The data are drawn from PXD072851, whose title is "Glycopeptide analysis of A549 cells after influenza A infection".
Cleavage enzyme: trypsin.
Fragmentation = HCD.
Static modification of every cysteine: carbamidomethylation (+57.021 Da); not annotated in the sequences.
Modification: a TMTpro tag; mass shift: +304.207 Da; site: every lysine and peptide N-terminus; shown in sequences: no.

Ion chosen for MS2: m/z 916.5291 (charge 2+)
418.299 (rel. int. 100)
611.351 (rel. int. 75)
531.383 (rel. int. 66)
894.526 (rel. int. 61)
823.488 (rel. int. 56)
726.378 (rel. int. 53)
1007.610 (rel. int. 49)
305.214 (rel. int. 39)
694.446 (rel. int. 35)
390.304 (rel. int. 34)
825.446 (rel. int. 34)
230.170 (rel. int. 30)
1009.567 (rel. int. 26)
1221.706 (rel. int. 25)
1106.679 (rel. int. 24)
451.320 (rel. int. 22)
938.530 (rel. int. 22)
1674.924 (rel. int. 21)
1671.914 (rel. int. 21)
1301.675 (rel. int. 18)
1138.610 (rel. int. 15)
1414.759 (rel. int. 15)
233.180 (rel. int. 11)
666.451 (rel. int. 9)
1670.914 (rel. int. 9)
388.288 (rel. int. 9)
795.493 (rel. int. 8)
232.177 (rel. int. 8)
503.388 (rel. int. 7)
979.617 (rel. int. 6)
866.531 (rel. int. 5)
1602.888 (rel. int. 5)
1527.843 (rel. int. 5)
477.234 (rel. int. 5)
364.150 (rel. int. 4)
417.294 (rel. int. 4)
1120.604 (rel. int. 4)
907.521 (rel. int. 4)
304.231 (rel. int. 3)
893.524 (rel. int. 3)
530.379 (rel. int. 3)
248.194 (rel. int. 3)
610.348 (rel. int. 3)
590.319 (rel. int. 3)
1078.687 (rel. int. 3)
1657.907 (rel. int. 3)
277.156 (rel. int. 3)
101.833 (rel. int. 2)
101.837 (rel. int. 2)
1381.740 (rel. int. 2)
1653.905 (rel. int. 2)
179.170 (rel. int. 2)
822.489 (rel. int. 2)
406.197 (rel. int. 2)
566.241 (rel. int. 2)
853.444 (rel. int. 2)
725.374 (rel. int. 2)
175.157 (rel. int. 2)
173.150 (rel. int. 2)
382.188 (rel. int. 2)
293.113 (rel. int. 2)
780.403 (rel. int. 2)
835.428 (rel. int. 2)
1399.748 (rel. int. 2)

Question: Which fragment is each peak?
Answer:
- 451.320: y1
- 611.351: y2
- 726.378: y3
- 825.446: y4
- 938.530: y5
- 1009.567: y6
- 1138.610: y7
- 1301.675: y8
- 1414.759: y9
- 418.299: b1
- 531.383: b2
- 694.446: b3
- 823.488: b4
- 894.526: b5
- 1007.610: b6
- 1106.679: b7
- 1221.706: b8
- 1381.740: b9
- 1120.604: y7-H2O
- 390.304: a1
- 503.388: a2
- 666.451: a3
- 795.493: a4
- 866.531: a5
- 979.617: a6
- 1078.687: a7
- 907.521: p-H2O++
- 277.156: internal-LY
- 293.113: internal-YE
- 364.150: internal-YEA
- 406.197: internal-LYE
- 477.234: internal-LYEA
- 305.214: cleaved tag

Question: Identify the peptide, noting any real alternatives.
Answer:
* LLYEALVDCK - high

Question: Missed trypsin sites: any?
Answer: It has none.

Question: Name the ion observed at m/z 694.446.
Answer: m/z 694.446 represents b3, namely the first 3 residues (LLY), charge 1+.